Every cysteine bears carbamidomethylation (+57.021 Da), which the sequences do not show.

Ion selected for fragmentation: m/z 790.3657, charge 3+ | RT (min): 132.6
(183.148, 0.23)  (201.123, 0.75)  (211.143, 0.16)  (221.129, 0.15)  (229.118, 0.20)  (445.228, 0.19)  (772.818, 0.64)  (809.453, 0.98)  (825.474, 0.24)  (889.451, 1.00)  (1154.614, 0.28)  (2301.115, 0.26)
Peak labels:
ion	m/z
y8	889.45
y8²⁺	445.23
b2 +DL	229.12
a2	201.12
Sequence: DLESSAYEAADLSQPAQEM(ox)GLK - 60%
Observed mass: 2368.075 Da

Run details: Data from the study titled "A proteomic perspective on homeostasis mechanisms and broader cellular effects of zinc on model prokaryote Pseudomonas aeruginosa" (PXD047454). organism=Pseudomonas aeruginosa PAO1. Experimental condition: material: cells; medium: M9 minimal medium; time: 16 h (mid-log phase). The proteins were cleaved with trypsin. Instrument used: Q Exactive.